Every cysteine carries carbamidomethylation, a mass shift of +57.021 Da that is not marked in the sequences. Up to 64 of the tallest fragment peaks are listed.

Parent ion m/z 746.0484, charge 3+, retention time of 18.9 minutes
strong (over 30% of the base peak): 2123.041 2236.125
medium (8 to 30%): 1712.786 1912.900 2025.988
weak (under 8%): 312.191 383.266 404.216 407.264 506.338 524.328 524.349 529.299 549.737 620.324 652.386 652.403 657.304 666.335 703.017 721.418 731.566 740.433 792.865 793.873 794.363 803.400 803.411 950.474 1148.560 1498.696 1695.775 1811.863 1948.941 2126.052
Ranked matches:
1) LPITVQSPSYEAFHYVDAAK | confident
PTMs: none; Chemical formula: C104H154N24O31; Monoisotopic mass: 2235.1212 Da; Mass error: +1.0 ppm; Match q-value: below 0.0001; Neutral mass: 2235.123 Da; Order not shown by the fragments: S7-S9, Y10-A12, Y15-V16, D17-K20
Marked peaks: 312.19 internal PIT, 404.22 y4, 407.26 b4-18, 506.34 b5-18, 524.35 b5, 652.40 b6, 657.30 y11^2, 666.34 y6, 721.42 b7-18, 792.87 y14^2, 803.40 y7, 950.47 y8, 1695.78 y15-17, 1712.79 y15, 1811.86 y16, 1912.90 y17, 2025.99 y18, 2123.04 y19, 2236.13 prec

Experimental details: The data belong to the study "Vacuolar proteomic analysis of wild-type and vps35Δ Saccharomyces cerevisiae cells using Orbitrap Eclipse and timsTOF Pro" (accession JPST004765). organism=Saccharomyces cerevisiae. Recorded for this sample: strain: BY4741; material: isolated vacuoles; genotype: wild type; time: stationary phase. Proteins were digested with trypsin.